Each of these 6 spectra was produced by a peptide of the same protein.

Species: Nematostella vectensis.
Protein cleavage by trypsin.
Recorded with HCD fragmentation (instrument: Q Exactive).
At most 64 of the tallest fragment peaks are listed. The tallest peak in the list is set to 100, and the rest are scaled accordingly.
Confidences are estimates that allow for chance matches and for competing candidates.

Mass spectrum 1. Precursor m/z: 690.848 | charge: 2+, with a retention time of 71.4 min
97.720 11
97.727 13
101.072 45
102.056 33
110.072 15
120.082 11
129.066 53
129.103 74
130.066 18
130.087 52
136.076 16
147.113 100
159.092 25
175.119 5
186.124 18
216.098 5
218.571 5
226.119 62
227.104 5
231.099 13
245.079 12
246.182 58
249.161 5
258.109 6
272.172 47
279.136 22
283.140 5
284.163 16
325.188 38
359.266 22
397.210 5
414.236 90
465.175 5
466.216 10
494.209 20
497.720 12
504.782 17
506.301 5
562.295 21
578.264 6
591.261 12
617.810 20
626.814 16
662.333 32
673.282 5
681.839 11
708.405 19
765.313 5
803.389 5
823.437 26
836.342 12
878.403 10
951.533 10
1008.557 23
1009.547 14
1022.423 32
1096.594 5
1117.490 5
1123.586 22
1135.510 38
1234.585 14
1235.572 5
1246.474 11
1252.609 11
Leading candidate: GAEDGKDYWLVK
Estimated confidence: very high, 99%
Peak assignments:
- a2, 101.07
- imm E, 102.06
- b2, 129.07
- y1-H2O, 129.10
- y1-NH3, 130.09
- imm Y, 136.08
- y1, 147.11
- imm W, 159.09
- internal GK, 186.12
- internal ED, 245.08
- y2, 246.18
- b3, 258.11
- y3, 359.27
- internal DYW, 465.18
- y8++, 504.78
- y9++, 562.30
- internal DYWL, 578.26
- y10-H2O++, 617.81
- y10++, 626.81
- y11++, 662.33
- b7, 673.28
- precursor-H2O++, 681.84
- y5, 708.41
- y6, 823.44
- b8, 836.34
- y7, 951.53
- y8, 1008.56
- b9, 1022.42
- b10-H2O, 1117.49
- y9, 1123.59
- b10, 1135.51
- b11, 1234.59
- y10, 1252.61

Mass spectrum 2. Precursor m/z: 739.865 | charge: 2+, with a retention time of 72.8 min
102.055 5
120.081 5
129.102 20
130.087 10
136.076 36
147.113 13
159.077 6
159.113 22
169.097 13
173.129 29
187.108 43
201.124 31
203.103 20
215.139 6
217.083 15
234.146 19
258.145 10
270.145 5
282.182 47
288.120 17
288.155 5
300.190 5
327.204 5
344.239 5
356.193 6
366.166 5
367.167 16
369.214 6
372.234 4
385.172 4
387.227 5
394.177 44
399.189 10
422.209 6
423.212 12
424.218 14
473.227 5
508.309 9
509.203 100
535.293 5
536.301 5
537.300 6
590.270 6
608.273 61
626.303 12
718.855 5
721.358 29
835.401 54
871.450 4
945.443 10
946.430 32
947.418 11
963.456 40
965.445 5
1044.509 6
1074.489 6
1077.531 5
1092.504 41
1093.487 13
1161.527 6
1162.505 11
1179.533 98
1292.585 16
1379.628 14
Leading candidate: VSLSEQNLVDC[+57.0215]SK
Estimated confidence: very high, 99%
Peak assignments:
- imm E, 102.06
- y1-H2O, 129.10
- y1-NH3, 130.09
- y1, 147.11
- a2, 159.11
- b2-H2O, 169.10
- internal SL-CO, 173.13
- b2, 187.11
- internal SL, 201.12
- internal SE, 217.08
- y2, 234.15
- internal SLS-H2O, 270.15
- b3-H2O, 282.18
- internal SLS, 288.16
- b3, 300.19
- internal NLV, 327.20
- internal QNL, 356.19
- b4-H2O, 369.21
- b4, 387.23
- y3, 394.18
- y8-H2O++, 473.23
- y4, 509.20
- y10++, 590.27
- y5, 608.27
- y6, 721.36
- y7, 835.40
- b8, 871.45
- y8-H2O, 945.44
- y8-NH3, 946.43
- y8, 963.46
- y9-H2O, 1074.49
- y9, 1092.50
- y10-H2O, 1161.53
- y10-NH3, 1162.51
- y10, 1179.53

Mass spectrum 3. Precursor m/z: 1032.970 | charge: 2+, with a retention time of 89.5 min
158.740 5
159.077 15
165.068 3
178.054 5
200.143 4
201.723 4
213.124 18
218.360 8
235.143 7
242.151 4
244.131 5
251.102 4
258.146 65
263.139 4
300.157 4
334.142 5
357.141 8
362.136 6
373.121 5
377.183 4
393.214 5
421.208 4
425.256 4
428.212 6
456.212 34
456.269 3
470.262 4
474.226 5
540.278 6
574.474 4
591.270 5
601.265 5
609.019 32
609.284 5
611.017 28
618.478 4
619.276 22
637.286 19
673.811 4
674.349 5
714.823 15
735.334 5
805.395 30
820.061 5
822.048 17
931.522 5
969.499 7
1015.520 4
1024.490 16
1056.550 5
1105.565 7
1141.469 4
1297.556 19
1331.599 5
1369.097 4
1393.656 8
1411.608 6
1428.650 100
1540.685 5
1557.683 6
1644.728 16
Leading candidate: TGVYSEPDC[+57.0215]SSTQLDHGVL
Estimated confidence: very high, 99%
Peak assignments:
- b2, 159.08
- internal VY-CO, 235.14
- internal QL, 242.15
- internal YS, 251.10
- b3, 258.15
- internal VY, 263.14
- internal PDC[+57.0215], 373.12
- a4, 393.21
- b4, 421.21
- y4, 425.26
- y5, 540.28
- b6-H2O, 619.28
- b6, 637.29
- y13++, 714.82
- y9, 969.50
- y10, 1056.55
- y12, 1331.60
- y13-NH3, 1411.61
- y13, 1428.65
- y14-NH3, 1540.69
- y14, 1557.68
- y15, 1644.73

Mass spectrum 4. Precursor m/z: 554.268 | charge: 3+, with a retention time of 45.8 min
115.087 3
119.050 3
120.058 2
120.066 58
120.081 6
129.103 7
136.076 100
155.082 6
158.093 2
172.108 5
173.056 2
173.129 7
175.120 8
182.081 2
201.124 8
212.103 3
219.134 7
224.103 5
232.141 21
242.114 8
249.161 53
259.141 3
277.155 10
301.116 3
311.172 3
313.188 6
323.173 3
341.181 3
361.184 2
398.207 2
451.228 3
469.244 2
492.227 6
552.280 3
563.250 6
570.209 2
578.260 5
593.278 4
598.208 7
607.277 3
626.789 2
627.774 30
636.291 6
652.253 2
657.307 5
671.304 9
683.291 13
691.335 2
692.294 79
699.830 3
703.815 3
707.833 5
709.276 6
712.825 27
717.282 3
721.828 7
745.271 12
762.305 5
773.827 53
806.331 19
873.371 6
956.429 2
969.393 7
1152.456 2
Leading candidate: DGQC[+57.0215]HFKPGSVGATVT
Estimated confidence: very high, 99%
Peak assignments:
- y1, 120.07
- imm F, 120.08
- b2, 173.06
- y2-H2O, 201.12
- y2, 219.13
- internal PGS-H2O, 224.10
- internal PGS, 242.11
- b3, 301.12
- internal PGSV, 341.18
- internal PGSVG, 398.21
- internal PGSVGA, 469.24
- a5, 570.21
- b5, 598.21
- b11++, 607.28
- b12-H2O++, 626.79
- b13++, 671.30
- b14-H2O++, 712.83
- a6, 717.28
- b14++, 721.83
- b6, 745.27
- b7, 873.37

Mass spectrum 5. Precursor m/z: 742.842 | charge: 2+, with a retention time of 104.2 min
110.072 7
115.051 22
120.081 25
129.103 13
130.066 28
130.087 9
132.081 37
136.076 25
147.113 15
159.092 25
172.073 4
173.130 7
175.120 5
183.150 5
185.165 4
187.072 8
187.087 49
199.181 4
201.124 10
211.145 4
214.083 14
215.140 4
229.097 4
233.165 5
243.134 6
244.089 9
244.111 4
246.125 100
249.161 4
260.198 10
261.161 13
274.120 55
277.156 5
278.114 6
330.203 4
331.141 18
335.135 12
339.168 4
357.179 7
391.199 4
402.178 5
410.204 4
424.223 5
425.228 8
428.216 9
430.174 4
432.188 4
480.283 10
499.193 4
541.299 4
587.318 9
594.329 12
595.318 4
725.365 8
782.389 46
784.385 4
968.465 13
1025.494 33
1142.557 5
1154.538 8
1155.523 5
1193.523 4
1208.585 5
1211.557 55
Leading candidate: SWGEGWGMNGYIK
Estimated confidence: very high, 99%
Peak assignments:
- y1-H2O, 129.10
- y1-NH3, 130.09
- imm Y, 136.08
- y1, 147.11
- imm W, 159.09
- internal NG, 172.07
- internal GE, 187.07
- internal WG, 244.11
- a2, 246.13
- internal YI-CO, 249.16
- y2, 260.20
- b2, 274.12
- internal YI, 277.16
- b3, 331.14
- internal NGY, 335.14
- internal WGEG, 430.17
- y4, 480.28
- b5-H2O, 499.19
- y5, 594.33
- y6, 725.37
- y7, 782.39
- y8, 968.47
- y9, 1025.49
- y10, 1154.54
- y11, 1211.56

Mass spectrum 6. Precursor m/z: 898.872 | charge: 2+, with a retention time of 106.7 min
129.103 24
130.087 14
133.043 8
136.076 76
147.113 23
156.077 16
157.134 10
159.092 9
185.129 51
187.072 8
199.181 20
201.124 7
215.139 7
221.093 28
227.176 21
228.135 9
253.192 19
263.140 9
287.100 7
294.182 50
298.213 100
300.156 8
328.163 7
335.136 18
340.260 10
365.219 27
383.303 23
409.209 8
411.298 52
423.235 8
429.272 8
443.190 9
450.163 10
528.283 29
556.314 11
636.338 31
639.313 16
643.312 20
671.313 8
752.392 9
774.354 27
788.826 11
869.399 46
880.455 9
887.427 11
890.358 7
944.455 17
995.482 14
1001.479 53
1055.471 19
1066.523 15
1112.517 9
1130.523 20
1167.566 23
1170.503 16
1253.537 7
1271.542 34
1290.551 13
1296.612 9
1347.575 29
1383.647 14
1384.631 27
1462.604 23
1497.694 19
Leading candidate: YGNN[+0.9840]GC[+57.0215]EGGLMDYAFK
Estimated confidence: very high, 99%
Peak assignments:
- y1-H2O, 129.10
- y1-NH3, 130.09
- imm C(cam), 133.04
- imm Y, 136.08
- y1, 147.11
- b2, 221.09
- internal GGL, 228.14
- internal GNN[+0.9840], 287.10
- y2, 294.18
- b3, 335.14
- y3, 365.22
- b4, 450.16
- y4, 528.28
- y5, 643.31
- y6, 774.35
- y14++, 788.83
- precursor-NH3++, 890.36
- y8, 944.46
- y9, 1001.48
- y10-H2O, 1112.52
- y10, 1130.52
- y11, 1290.55
- y12, 1347.58
- y13, 1462.60

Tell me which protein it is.
Cathepsin L (NEMVEDRAFT_v1g180651, A7RPY5).

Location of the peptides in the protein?
VSLSEQNLVDCSK (154-166), YGNNGCEGGLMDYAFK (168-183), DGQCHFKPGSVGATVT (203-218), TGVYSEPDCSSTQLDHGVL (257-275), GAEDGKDYWLVK (280-291), SWGEGWGMNGYIK (293-305).

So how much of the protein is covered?
Covered residues: 89/325 (27%).